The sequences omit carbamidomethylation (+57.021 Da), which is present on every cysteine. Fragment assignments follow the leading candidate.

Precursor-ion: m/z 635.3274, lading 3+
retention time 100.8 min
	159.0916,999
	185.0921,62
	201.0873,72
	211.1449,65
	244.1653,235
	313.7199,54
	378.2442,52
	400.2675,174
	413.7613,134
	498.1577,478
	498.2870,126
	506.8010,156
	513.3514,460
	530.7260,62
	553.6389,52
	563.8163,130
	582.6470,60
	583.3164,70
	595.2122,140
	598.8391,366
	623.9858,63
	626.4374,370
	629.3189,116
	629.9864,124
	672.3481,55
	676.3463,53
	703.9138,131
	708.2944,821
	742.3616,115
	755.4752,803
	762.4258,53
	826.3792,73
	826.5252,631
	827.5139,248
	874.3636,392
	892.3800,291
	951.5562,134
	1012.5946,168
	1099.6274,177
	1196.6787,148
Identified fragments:
  244.1653 y(2)
  400.2675 y(3)
  513.3514 y(4)
  626.4374 y(5)
  313.7199 y(5)^2
  755.4752 y(6)
  378.2442 y(6)^2
  413.7613 y(7)^2
  1012.5946 y(8)
  506.8010 y(8)^2
  1099.6274 y(9)
  1196.6787 y(10)
  598.8391 y(10)^2
  703.9138 y(12)^2
  553.6389 y(14)^3
  582.6470 y(15)^3
  498.1577 b(4)
  595.2122 b(5)
  708.2944 b(6)
  892.3800 b(8)
  498.2870 y(8)-17^2
  874.3636 b(8)-18
  530.7260 b(9)-18^2
  629.3189 p-18^3
  185.0921 int(PS)
  201.0873 int(AE)
  211.1449 int(PL)
  159.0916 immonium W
Proposed peptide: (carb)-DSHDPLPSWAELLRPK (confidence 0.99)
Error: +0.8 ppm
Intensity explained: 80%
Bonds covered: 13 of 15
Organism: Homo sapiens
Observed mass: 1902.960 Da

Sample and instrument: The specimen is from Homo sapiens. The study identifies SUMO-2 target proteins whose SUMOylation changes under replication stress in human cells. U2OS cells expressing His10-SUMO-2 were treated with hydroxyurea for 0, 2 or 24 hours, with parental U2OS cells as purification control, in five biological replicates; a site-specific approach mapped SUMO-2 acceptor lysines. Proteins were proteolysed with trypsin. The method of fragmentation was HCD.